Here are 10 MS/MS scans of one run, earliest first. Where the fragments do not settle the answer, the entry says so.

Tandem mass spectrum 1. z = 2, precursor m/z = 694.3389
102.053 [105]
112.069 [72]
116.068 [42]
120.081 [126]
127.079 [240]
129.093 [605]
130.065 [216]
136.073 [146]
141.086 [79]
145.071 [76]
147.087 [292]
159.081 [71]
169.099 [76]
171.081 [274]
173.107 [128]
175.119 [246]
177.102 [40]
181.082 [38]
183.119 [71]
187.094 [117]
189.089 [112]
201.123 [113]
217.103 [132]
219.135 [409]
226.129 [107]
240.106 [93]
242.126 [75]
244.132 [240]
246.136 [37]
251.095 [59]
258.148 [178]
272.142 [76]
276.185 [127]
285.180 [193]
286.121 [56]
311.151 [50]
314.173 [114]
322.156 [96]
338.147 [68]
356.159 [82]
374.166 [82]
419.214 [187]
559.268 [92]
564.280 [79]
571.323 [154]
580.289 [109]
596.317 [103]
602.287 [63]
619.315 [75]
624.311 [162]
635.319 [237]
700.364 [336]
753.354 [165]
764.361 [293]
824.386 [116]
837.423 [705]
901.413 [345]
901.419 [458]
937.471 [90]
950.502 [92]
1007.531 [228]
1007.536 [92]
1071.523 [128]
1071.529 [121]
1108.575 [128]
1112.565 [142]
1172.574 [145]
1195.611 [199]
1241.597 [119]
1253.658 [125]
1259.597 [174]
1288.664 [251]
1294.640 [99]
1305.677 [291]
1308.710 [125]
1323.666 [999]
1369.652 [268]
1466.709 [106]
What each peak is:
837.423,y7-CH4SO
901.419,y7
700.364,y6-CH4SO
764.361,y6
175.119,y1
635.319,y5
1007.531,y9-CH4SO
1195.611,y11-CH4SO
1259.597,y11
753.354,b8
624.311,b7
571.323,y5-CH4SO
1172.574,y10
1071.523,y9
1108.575,y10-CH4SO
1241.597,y11-H2O
824.386,b9
314.173,internal EAL
596.317,a7
322.156,y2
950.502,y8-CH4SO
937.471,b10
374.166,b5
356.159,b5-H2O
564.280,y4
338.147,internal HEA
First choice: GASTGIHEALEM(ox)R 0.99

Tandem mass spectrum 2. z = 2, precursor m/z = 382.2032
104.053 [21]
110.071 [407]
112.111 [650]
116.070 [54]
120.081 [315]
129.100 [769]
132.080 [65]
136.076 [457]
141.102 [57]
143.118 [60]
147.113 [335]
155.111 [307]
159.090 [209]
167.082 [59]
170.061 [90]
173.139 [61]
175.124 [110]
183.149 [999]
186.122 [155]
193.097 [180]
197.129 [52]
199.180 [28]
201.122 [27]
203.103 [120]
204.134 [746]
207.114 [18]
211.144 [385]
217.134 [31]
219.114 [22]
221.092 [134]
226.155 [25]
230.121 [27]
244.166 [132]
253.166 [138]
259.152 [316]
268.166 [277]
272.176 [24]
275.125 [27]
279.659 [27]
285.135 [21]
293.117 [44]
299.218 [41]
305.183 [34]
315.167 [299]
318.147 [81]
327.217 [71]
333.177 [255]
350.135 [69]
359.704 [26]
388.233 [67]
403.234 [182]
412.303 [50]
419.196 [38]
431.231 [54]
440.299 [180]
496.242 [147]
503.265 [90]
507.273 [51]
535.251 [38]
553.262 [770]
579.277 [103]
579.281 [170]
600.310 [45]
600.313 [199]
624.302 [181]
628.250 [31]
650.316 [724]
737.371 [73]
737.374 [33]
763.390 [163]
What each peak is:
183.149,a2
553.262,y5
204.134,y2
112.111,a1
136.076,imm. Y
211.144,b2
147.113,y1
315.167,y3-H2O
268.166,b3
333.177,y3
403.234,a4
624.302,y6
193.097,internal GY-CO
186.122,y2-H2O
496.242,y4
221.092,internal GY
350.135,internal GYE
431.231,b4
535.251,y5-H2O
First choice: (+26)-LAGYEGK 0.80

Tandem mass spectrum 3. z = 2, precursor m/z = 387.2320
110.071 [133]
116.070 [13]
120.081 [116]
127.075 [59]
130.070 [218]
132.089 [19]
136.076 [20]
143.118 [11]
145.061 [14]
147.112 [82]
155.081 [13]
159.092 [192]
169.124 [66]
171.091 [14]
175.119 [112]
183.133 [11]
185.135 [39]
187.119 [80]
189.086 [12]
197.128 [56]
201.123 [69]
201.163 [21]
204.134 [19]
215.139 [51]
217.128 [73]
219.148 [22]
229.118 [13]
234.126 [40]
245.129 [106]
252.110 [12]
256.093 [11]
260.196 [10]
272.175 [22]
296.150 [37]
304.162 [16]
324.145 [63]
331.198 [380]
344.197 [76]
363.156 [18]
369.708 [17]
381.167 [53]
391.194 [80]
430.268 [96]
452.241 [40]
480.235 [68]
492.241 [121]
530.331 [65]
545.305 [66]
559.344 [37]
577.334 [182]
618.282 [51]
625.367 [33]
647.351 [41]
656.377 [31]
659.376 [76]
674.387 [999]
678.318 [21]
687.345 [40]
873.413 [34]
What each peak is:
674.387,y6
331.198,y3
577.334,y5
120.081,imm. F
245.129,internal PF
430.268,y4
147.112,y1
344.197,b3
197.128,b2
656.377,y6-H2O
First choice: VPFVPSK 0.98

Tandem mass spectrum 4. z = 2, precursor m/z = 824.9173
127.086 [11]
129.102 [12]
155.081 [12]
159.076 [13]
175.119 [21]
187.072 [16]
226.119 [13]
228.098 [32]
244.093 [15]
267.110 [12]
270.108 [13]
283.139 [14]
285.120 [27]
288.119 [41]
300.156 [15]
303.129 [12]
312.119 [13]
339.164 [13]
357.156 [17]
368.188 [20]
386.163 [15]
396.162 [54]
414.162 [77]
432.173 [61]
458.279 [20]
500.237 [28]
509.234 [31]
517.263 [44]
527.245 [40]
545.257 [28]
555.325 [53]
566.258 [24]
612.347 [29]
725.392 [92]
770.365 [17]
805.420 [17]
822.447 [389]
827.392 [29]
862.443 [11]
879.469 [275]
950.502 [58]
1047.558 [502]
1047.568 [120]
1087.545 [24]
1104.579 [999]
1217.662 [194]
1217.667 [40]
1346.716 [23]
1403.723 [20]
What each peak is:
1104.579,y12
1047.558,y11
822.447,y8
879.469,y9
1217.662,y13
725.392,y7
414.162,b5-H2O
432.173,b5
950.502,y10
555.325,y5
517.263,a6
288.119,internal TGE
527.245,b6-H2O
228.098,b3-H2O
612.347,y6
827.392,b10
545.257,b6
285.120,b4-H2O
1087.545,y12-NH3
1346.716,y14
175.119,y1
1403.723,y15
770.365,b9
805.420,y8-NH3
187.072,internal GE
300.156,internal GEI
283.139,internal GPAG
339.164,internal AGPP(ox)
159.076,internal TG
270.108,internal TGE-H2O
226.119,internal GPA
303.129,b4
155.081,internal GP
127.086,internal GP-CO
862.443,y9-NH3
First choice: GSTGEIGPAGPP(ox)GPP(ox)GLR 0.75

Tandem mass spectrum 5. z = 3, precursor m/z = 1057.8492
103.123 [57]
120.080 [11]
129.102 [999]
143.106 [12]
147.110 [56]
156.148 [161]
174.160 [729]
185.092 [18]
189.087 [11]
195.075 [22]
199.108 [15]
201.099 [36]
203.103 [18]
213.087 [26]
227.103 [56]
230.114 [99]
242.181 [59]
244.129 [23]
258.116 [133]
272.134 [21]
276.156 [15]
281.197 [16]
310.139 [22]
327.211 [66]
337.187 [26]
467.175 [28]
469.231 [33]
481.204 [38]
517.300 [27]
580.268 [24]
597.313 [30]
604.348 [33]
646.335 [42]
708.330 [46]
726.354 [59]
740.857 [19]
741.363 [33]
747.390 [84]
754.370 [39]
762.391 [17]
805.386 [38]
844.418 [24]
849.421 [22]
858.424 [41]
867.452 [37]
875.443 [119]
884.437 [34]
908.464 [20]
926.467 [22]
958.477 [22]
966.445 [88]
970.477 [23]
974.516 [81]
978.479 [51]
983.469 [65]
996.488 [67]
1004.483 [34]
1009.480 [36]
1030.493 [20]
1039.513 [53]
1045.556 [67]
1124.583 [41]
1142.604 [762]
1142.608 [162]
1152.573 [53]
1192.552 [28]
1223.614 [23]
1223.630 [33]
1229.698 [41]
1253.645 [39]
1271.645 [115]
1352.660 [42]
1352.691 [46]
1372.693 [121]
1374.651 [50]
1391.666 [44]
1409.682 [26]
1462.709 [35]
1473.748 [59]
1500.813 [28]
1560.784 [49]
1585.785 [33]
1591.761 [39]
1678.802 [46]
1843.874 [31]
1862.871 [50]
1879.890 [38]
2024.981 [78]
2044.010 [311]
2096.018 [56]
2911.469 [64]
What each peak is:
129.102,y1-H2O
1142.604,y10
1372.693,y12
875.443,y7
1271.645,y11
230.114,a2
966.445,b8-NH3
747.390,y6
974.516,y8
1045.556,y9
983.469,b8
1473.748,y13
147.110,y1
1560.784,y14
1678.802,b15-H2O
708.330,b6-H2O
1391.666,b12-H2O
646.335,y5
858.424,y7-NH3
1124.583,y10-H2O
1591.761,b14-H2O
1253.645,y11-H2O
805.386,b14(2+)
1462.709,b13-H2O
469.231,internal EPEL
741.363,b13(2+) M+1
467.175,b4-NH3
1192.552,b10-NH3
517.300,y4
1409.682,b12
580.268,b5-NH3
740.857,b13(2+)
276.156,y2
First choice: QEPELEKEPETVAESTTEPAVQTEQLEK selected as M+2 0.99

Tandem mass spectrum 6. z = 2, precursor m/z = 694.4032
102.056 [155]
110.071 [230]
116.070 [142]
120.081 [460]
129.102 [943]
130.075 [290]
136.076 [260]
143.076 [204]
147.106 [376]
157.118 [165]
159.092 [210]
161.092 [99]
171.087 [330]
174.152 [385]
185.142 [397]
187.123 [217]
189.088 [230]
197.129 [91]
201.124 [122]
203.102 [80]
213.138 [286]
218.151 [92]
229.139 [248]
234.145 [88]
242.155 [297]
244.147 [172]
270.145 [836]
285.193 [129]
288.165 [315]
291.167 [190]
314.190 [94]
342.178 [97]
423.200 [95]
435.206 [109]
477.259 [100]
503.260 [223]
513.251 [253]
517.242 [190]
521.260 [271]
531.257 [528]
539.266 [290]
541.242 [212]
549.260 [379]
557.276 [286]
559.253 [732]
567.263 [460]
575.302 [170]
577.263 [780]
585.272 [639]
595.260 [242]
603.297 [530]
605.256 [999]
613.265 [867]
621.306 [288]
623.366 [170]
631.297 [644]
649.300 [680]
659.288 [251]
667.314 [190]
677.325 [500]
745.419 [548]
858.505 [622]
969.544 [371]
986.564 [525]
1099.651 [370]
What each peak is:
129.102,y1-H2O
270.145,b3-H2O
858.505,y8
745.419,y7
986.564,y9
969.544,y9-NH3
1099.651,y10
189.088,b2
291.167,y3
161.092,a2
234.145,y2
First choice: STVIQLLNNIGSK selected as M+1 0.99

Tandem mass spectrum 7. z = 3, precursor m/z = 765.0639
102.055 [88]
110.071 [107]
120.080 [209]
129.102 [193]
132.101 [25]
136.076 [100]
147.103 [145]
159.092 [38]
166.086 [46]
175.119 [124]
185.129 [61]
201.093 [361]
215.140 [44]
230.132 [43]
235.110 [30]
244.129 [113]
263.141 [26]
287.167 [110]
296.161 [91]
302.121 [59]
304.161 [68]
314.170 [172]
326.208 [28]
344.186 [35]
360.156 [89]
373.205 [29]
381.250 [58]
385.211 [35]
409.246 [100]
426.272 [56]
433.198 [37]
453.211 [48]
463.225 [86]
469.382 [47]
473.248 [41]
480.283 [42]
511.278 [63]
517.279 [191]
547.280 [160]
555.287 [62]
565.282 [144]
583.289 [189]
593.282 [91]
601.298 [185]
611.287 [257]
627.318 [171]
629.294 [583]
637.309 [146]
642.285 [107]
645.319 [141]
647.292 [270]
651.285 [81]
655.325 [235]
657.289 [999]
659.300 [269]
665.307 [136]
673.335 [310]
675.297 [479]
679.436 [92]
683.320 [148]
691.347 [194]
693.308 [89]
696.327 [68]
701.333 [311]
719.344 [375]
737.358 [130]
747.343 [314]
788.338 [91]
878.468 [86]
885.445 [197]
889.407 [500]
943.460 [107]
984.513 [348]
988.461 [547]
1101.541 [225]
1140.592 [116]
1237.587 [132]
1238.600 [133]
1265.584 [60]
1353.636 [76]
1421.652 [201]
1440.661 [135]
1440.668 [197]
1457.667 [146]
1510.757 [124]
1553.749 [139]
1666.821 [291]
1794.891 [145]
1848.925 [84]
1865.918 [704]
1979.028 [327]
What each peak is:
1865.918,y16
988.461,y8
889.407,y7
1979.028,y17
1666.821,y14
659.300,y5
611.287,y10-NH3(2+)
1101.541,y9
314.170,b3
1794.891,y15
1553.749,y13
1440.661,y12
1238.600,y10
175.119,y1
642.285,y5-NH3
110.071,imm. H
409.246,b4-H2O
296.161,b3-H2O
788.338,y6
102.055,a1
1848.925,y16-NH3
1353.636,y11
304.161,y2
426.272,internal LLAQ
453.211,internal LSDH
480.283,b5-H2O
433.198,y3
First choice: EALLAQLLSDHIVTEPEEER selected as M+1 0.99

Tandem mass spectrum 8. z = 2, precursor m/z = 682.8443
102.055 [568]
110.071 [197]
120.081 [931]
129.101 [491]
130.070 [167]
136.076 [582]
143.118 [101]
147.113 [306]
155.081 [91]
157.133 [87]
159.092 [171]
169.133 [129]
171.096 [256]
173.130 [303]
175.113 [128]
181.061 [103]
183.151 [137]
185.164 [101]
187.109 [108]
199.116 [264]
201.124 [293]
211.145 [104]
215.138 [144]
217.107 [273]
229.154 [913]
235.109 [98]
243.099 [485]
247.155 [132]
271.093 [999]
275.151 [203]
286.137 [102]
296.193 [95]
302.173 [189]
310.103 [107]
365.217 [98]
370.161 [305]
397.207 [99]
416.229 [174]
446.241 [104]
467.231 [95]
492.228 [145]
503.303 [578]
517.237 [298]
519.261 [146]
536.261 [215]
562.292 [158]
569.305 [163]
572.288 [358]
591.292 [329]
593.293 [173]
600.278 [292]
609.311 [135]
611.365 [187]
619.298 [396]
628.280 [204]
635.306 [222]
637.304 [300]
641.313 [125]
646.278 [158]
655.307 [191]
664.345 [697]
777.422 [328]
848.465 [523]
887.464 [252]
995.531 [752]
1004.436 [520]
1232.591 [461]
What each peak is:
271.093,b2
120.081,imm. F
995.531,y9
664.345,y6
102.055,imm. E
848.465,y8
243.099,a2
777.422,y7
370.161,b3
517.237,b4
416.229,y8-NH3(2+)
593.293,y5
446.241,y4
First choice: (+26)-DEVFALAFSPSR 0.80

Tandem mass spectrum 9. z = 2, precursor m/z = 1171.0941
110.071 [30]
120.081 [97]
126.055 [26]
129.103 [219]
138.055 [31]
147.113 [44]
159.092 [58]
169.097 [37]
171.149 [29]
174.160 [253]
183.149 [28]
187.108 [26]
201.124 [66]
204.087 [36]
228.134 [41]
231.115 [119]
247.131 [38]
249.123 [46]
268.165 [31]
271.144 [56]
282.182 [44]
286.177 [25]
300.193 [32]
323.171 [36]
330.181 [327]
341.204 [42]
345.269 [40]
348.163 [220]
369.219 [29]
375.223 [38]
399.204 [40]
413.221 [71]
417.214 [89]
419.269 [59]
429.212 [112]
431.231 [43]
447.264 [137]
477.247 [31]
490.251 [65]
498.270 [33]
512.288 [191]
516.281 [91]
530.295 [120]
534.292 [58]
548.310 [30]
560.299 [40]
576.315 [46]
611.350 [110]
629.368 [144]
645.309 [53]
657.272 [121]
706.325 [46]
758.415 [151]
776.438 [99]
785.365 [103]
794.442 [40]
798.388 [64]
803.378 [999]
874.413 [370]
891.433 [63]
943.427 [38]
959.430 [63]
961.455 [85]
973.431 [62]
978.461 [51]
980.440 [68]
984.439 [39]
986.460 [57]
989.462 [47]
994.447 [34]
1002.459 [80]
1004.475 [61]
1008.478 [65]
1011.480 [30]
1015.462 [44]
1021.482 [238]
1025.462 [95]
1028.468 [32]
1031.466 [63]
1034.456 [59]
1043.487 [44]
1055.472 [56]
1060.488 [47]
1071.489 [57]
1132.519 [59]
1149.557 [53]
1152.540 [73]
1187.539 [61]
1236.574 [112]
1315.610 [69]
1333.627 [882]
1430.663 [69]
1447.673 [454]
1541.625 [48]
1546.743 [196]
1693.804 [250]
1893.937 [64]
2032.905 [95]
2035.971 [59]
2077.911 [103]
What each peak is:
803.378,y7
1333.627,y12
1447.673,y13
874.413,y8
330.181,b3-H2O
1693.804,y15
1021.482,y9
129.103,y1-H2O
1546.743,y14
629.368,b6-H2O
447.264,b4
657.272,internal PSEDLD
231.115,b2-H2O
1236.574,y11
785.365,y7-H2O
776.438,b7-H2O
120.081,imm. F
516.281,b5-H2O
1315.610,y12-H2O
1430.663,y13-NH3
201.124,internal TV
490.251,y4
1893.937,y17
1132.519,y10-NH3
534.292,b5
1149.557,y10
249.123,b2
706.325,y6
147.113,y1
282.182,internal TVV-H2O
794.442,b7
375.223,y3
169.097,internal AP
300.193,internal TVV
268.165,internal VVS-H2O
187.108,internal VS
286.177,internal VVS
First choice: FTVVSIFVNPSQFAPSEDLDK selected as M+1 0.99

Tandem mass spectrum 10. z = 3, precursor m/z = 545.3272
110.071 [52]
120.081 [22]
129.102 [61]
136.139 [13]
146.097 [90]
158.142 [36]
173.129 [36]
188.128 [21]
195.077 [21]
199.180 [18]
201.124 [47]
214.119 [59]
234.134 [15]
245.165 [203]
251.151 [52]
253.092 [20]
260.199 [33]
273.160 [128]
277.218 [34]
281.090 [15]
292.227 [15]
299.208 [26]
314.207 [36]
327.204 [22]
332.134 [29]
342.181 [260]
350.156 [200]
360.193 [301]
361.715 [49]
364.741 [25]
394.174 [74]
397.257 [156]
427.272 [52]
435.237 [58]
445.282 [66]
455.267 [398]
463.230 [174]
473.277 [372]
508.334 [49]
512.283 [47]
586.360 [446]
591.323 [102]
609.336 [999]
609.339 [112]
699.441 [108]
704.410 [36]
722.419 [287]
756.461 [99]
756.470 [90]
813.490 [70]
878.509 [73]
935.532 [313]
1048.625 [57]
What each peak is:
609.336,y5
586.360,b5
455.267,b4-H2O
473.277,b4
935.532,y9
360.193,b3
722.419,y6
342.181,b3-H2O
245.165,a2
463.230,internal IPDH
397.257,y3
273.160,b2
699.441,b6
591.323,y5-H2O
756.470,b7
878.509,y8
813.490,b8
445.282,a4
129.102,y1-H2O
214.119,internal GGV
1048.625,y10
251.151,internal HL
110.071,imm. H
361.715,y6(2+)
201.124,internal SI
512.283,y4
173.129,internal SI-CO
314.207,internal SIL
704.410,y6-H2O
260.199,y2
327.204,internal LGGV
120.081,imm. F
253.092,internal DH
First choice: (+26)-VFSILLGGVIPDHLK 0.90

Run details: The digestion used trypsin.